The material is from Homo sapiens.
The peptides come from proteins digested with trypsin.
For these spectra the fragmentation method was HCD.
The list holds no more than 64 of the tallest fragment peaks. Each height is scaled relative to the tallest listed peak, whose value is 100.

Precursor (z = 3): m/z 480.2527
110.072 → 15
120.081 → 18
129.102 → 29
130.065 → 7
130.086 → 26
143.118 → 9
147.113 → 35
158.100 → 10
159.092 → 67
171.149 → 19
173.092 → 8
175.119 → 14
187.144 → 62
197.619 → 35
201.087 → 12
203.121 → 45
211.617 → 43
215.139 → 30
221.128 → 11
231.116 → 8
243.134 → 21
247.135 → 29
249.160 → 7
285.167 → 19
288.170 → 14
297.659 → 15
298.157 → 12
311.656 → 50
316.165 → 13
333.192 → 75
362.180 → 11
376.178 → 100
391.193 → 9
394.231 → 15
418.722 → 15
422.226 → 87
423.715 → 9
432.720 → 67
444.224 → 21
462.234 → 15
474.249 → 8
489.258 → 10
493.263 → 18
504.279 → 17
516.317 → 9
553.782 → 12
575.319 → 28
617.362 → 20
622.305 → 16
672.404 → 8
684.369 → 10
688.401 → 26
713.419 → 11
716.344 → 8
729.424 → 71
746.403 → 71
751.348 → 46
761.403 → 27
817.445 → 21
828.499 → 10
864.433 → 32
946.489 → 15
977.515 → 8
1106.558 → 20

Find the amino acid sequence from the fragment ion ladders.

The precursor has m/z 480.2527 and charge 3+, which gives a neutral mass of 1437.736 Da.

With water plus a proton (19.018) as the starting point, the y ladder from the C-terminus reads:
y1 147.113: +128.095 = K
y2 333.192: +186.079 = W
y3 462.234: +129.042 = E
y4 575.319: +113.085 = L/I
y5 688.401: +113.082 = L/I
y6 817.445: +129.044 = E
y7 946.489: +129.044 = E
Intact peptide (MH+) less the final y ion: 492.25 = a gap of unknown composition

The b series goes from the N-terminus, and its starting value is a proton (1.007):
b2 285.167: +284.160 = a gap consistent with Q + R
b3 422.226: +137.059 = H
b4 493.263: +71.037 = A
b5 622.305: +129.042 = E
b6 751.348: +129.043 = E
b7 864.433: +113.085 = L/I
b8 977.515: +113.082 = L/I
b9 1106.558: +129.043 = E
Delta mass, final b ion to full peptide (MH+ minus water): 314.17 = a gap consistent with K + W

Result: [284.160 Da]HAEELLEWK, incomplete where a mass is shown. Any L could be I.

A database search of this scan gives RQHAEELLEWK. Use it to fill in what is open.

284.160 Da is RQ, whose residues add up to 284.160.
Total: 1437.736 Da calculated, 1437.736 Da from the precursor.

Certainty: near certain
Assigned peaks:
imm H: 110.072
y1-H2O: 129.102
y1-NH3: 130.086
y1: 147.113
imm W: 159.092
AE-CO internal: 173.092
AE internal: 201.087
b3^2+: 211.617
EL-CO internal: 215.139
EL internal: 243.134
b4^2+: 247.135
b2: 285.167
b5^2+: 311.656
y2-NH3: 316.165
y2: 333.192
b6^2+: 376.178
a3: 394.231
b3: 422.226
b7-H2O^2+: 423.715
b7^2+: 432.720
y3-H2O: 444.224
y3: 462.234
parent-H2O^3+: 474.249
b8^2+: 489.258
b4: 493.263
b9^2+: 553.782
y4: 575.319
b5: 622.305
y5: 688.401
b6: 751.348
y6: 817.445
b7: 864.433
y7: 946.489
b8: 977.515
b9: 1106.558